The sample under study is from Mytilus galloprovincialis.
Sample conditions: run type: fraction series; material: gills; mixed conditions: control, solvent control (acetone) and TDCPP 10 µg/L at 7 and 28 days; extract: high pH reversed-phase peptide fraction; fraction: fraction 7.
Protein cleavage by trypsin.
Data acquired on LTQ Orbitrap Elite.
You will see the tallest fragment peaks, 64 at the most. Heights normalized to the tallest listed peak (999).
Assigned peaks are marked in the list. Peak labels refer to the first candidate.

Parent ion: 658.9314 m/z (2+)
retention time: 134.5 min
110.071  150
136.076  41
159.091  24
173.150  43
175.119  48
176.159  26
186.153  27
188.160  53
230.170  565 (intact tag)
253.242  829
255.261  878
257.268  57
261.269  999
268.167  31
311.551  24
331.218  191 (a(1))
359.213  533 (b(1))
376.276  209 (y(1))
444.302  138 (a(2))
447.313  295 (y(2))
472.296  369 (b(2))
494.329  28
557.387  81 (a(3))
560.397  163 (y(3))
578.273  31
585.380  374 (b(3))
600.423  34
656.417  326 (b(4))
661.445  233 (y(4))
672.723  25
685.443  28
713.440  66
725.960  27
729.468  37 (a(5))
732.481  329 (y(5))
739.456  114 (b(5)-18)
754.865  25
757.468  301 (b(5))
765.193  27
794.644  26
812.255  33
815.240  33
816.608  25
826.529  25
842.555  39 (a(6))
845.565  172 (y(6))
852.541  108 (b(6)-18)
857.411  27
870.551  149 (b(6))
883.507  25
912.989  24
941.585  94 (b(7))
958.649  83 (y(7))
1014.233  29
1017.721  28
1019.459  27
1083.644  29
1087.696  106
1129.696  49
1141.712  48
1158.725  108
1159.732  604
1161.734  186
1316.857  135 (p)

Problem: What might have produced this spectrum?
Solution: [TMT6plex]-ELLATIAK[TMT6plex]
How sure: confident, 99%

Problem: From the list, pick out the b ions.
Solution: b1, b2, b3, b4, b5, b6 and b7.